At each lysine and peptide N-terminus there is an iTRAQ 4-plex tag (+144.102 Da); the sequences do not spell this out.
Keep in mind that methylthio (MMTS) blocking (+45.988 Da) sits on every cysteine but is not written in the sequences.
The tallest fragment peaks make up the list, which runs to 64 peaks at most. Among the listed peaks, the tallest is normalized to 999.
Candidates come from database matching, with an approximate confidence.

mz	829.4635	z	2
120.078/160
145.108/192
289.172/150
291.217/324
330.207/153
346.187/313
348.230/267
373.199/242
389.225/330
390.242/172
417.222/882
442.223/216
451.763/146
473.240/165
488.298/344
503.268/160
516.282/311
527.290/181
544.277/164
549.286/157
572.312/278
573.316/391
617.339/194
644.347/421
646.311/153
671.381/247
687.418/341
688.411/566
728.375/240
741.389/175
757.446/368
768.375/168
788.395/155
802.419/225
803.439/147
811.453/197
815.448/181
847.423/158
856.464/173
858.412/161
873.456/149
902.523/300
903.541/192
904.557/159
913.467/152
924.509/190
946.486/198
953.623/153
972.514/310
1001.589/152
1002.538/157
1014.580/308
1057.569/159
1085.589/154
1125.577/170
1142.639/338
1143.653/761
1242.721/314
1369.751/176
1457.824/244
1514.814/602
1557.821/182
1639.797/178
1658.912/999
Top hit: GSGAVGALVDALIQSR [good, 90%]
Elemental formula: C68[13C]3H124N21[15N]O23; Calculated monoisotopic mass: 1656.9281 Da; Precursor mass error: -9.4 ppm; Explained intensity: 27%; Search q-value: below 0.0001; Protein match: 2-isopropylmalate synthase (leuA, A0A2W1KBQ8)
Annotation:
145.11,whole tag
346.19,b(3)
389.23,a(4)
417.22,b(4)
488.30,a(5)
516.28,b(5)
573.32,b(6)
644.35,b(7)
687.42,y(6)
757.45,b(8)
1014.58,y(9)
1142.64,y(11)

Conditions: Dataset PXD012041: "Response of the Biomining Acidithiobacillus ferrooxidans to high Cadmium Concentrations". Species sampled: Acidithiobacillus ferrooxidans ATCC 53993. The sample: strain: ATCC 53993; material: cells; itraq mix: control (114), adapted to 100 mM CdSO4 (115), 60 min shock in 75 mM CdSO4 (116). Proteins were cut into peptides with trypsin. The measurements were made on TripleTOF 5600.